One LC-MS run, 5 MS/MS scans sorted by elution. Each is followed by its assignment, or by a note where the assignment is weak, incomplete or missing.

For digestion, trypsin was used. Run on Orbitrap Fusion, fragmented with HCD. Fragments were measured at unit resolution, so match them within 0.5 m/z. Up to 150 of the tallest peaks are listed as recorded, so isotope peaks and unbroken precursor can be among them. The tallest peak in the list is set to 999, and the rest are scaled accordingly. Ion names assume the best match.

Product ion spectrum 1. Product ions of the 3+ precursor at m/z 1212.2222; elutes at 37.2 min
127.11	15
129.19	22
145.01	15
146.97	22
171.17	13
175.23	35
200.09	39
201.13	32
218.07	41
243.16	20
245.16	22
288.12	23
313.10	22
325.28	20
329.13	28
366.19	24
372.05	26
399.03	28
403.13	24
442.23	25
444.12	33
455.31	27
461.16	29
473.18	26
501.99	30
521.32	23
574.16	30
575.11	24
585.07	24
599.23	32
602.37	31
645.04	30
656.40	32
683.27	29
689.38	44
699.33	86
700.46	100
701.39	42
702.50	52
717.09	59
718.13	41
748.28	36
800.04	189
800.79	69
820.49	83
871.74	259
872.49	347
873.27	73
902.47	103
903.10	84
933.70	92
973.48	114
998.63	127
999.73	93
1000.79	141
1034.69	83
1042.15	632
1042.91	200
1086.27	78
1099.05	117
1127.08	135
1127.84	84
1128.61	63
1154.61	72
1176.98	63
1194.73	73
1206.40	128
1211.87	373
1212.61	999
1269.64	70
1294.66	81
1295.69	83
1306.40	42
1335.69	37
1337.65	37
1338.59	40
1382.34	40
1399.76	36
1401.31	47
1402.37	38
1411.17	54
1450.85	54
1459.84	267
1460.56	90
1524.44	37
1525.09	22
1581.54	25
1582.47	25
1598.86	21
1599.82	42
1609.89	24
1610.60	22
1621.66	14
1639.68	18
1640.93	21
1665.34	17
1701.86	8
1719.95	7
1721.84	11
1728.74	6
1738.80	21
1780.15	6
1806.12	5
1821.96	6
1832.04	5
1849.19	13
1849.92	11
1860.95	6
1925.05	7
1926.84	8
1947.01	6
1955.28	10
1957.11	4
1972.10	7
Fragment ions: 146.97 = y1 +K, 218.07 = y2 +A, 1598.86 = y15, 800.04 = y15++, 1034.69 = y20++, 1099.05 = y21++ +E, 1411.17 = y28++, 1459.84 = y29++ +P, 973.48 = y29+++, 145.01 = b2 +SG, 717.09 = b8, 1460.56 = b30++, 129.19 = y1-H2O, 200.09 = y2-H2O, 1450.85 = y29-H2O++, 127.11 = b2-H2O, 1621.66 = b18-NH3, 699.33 = b8-H2O or y7-NH3, 1206.40 = precursor-H2O+++
Peptide candidates:
- SGIGTGDEPGPQGLN[Deamidated]GEAGPEDPSRETPSQENGPTAK [0.30]
- SGIGTGDEPGPQ[Deamidated]GLNGEAGPEDPSRETPSQENGPTAK [0.20]
The site of the modification is ambiguous.

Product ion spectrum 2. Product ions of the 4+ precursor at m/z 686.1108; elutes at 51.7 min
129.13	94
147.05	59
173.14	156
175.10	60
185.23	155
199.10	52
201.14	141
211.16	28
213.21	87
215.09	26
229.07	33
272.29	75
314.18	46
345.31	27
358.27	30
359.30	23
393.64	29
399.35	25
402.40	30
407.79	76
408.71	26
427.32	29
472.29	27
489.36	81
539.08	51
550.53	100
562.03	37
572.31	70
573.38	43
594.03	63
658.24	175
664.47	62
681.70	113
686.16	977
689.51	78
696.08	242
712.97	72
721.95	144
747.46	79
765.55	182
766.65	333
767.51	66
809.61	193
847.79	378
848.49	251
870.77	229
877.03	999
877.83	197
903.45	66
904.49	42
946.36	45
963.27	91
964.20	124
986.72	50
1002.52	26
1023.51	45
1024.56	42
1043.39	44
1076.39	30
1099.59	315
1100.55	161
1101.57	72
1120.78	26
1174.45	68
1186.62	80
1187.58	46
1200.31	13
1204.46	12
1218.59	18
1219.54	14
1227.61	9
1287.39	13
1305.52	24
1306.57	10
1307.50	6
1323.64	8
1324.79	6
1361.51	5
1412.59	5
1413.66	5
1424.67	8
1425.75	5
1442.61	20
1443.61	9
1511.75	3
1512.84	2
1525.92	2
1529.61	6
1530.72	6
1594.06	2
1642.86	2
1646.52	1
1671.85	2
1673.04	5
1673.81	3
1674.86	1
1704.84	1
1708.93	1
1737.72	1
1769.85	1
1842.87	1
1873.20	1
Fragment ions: 175.10 = y1 +R, 489.36 = y4 +SVK, 345.31 = y6++ +SI, 903.45 = y8 +VD, 1002.52 = y9 +V, 1099.59 = y10 +P, 550.53 = y10++, 1186.62 = y11 +S, 712.97 = y13++ +TH, 1120.78 = y20++, 809.61 = y22+++ +GE, 847.79 = y23+++ +N[Deamidated], 877.03 = y24+++ +S, 201.14 = b2 +IS, 658.24 = b7, 173.14 = a2, 870.77 = b16++ or y24-H2O+++, 681.70 = precursor-H2O++++, 904.49 = y8 M+1, 1100.55 = y10 M+1, 1187.58 = y11 M+1
Peptide candidates:
- ISN[Deamidated]GEGVERVFQTHSPVVDSISVKR [0.70]
- ISNGEGVERVFQ[Deamidated]THSPVVDSISVKR [0.15]
- ISNGEGVER[Deamidated]VFQTHSPVVDSISVKR [0.05]
The site of the modification is ambiguous.

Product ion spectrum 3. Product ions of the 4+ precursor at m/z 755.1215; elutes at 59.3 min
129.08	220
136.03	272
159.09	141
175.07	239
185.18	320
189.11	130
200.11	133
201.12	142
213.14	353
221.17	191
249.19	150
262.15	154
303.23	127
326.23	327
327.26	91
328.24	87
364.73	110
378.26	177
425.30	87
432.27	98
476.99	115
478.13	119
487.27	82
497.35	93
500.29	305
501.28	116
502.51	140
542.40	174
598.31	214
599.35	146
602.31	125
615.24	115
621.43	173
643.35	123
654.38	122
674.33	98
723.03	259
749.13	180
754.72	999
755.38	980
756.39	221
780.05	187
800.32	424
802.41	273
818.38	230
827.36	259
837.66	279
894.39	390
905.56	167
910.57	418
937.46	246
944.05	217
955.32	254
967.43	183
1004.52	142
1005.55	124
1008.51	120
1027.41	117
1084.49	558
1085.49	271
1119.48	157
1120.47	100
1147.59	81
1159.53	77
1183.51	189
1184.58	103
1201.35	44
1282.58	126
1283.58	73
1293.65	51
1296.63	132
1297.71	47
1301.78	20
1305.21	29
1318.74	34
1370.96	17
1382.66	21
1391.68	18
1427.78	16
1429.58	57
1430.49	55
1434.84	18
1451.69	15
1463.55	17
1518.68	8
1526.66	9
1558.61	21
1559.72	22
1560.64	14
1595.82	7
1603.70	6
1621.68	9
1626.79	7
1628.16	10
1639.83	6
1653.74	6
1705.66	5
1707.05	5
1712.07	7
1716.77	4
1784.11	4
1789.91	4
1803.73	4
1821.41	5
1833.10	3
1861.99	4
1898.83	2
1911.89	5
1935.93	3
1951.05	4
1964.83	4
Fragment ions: 175.07 = y1 +R, 303.23 = y2 +K, 432.27 = y3 +E, 674.33 = y5 +EI, 802.41 = y6 +Q, 1004.52 = y8 +SD, 1119.48 = y9 +D, 1282.58 = y10 +Y, 1429.58 = y11 +F, 1558.61 = y12 +E, 780.05 = y12++, 1705.66 = y13 +M[Oxidation], 910.57 = y14++ +N, 967.43 = y15++ +L, 905.56 = y22+++, 189.11 = b2 +ST, 643.35 = b6, 827.36 = b8 +LA, 478.13 = b9++ +Q, 542.40 = b10++ +Q, 937.46 = b9-H2O, 1293.65 = b12-NH3, 487.27 = a5, 615.24 = a6, 136.03 = imm Y, 1120.47 = y9 M+1, 1430.49 = y11 M+1, 1559.72 = y12 M+1
Peptide candidates:
- STIGRQLAQQLNM[Oxidation]EFYDSDQEIEKR as its M+2 isotope [0.95]
Chemical formula: C127H203N37O46S

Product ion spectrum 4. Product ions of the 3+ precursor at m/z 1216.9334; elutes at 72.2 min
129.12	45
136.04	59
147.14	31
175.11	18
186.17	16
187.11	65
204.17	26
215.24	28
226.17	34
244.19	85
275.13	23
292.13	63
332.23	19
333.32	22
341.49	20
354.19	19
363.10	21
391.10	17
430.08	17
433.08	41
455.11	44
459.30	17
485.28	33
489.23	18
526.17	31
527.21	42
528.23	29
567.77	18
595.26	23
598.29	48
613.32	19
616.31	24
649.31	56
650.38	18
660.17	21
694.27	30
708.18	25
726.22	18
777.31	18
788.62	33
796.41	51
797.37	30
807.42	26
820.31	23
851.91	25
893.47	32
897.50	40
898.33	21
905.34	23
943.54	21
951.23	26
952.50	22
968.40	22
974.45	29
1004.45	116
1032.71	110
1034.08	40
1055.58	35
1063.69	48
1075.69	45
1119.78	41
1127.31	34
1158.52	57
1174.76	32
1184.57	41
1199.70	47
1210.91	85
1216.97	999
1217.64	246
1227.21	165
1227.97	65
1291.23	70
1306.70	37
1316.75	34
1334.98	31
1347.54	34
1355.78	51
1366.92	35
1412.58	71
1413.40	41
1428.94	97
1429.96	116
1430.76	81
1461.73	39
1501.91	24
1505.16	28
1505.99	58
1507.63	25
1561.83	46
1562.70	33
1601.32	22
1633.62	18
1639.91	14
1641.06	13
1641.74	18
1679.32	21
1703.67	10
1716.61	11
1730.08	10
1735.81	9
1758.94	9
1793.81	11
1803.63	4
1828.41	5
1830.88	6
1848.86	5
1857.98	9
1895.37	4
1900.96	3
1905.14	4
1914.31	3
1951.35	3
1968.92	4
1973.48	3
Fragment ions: 147.14 = y1 +K, 244.19 = y2 +P, 430.08 = y3 +W, 527.21 = y4 +P, 598.29 = y5 +A, 485.28 = y8++ +RSK, 788.62 = y13++, 1055.58 = y18++, 1227.21 = y21++ +PMD, 1291.23 = y22++ +K, 1355.78 = y23++ +E, 1412.58 = y24++ +L, 1505.16 = y26++ +SV, 1679.32 = y29++ +YAL, 1119.78 = y29+++, 292.13 = b2 +YQ, 455.11 = b3 +Y, 526.17 = b4 +A, 129.12 = y1-H2O, 226.17 = y2-H2O, 796.41 = y7-NH3, 952.50 = y8-NH3, 275.13 = b2-NH3, 807.42 = b7-H2O, 1758.94 = a15, 1210.91 = precursor-H2O+++, 136.04 = imm Y, 797.37 = y7-NH3 M+1
Peptide candidates:
- YQYALSVLEKPMDFTGNDTYNLDRSKAPWPK as its M+1 isotope [0.98]
Chemical formula: C166H247N41O50S

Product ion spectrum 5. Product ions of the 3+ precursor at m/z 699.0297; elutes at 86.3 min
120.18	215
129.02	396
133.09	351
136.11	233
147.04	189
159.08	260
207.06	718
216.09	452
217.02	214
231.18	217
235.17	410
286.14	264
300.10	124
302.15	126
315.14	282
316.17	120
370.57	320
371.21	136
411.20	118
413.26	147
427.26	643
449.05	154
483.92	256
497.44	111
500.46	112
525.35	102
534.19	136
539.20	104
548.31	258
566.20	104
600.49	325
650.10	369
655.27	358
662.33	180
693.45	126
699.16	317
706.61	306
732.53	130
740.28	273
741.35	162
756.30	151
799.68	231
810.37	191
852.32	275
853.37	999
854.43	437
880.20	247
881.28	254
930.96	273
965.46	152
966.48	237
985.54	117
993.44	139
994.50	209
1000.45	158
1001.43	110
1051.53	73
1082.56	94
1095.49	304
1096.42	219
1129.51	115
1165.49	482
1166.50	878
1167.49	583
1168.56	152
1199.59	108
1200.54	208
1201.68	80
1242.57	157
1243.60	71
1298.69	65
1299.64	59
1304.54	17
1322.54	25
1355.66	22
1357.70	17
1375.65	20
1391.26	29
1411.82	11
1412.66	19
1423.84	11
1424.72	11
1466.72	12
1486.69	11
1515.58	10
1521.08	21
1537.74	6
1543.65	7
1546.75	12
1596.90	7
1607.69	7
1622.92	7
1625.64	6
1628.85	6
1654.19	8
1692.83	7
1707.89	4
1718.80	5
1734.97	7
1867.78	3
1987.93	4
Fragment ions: 147.04 = y1 +K, 315.14 = y3 +PA, 500.46 = y5 +AN, 371.21 = y7++ +LK, 1199.59 = y11, 600.49 = y11++, 1298.69 = y12 +V, 650.10 = y12++, 1411.82 = y13 +L, 706.61 = y13++, 799.68 = y14++ +W, 235.17 = b2 +SF, 497.44 = b4 +FD, 1466.72 = b12, 129.02 = y1-H2O, 411.20 = y4-H2O, 483.92 = y9-H2O++, 207.06 = a2, 655.27 = a5, 965.46 = b17-H2O++ or b8-NH3, 120.18 = imm F, 159.08 = imm W, 1299.64 = y12 M+1
Peptide candidates:
- SFFDWLVSQNELKANPAK as its M+1 isotope [0.95]
Chemical formula: C97H144N24O28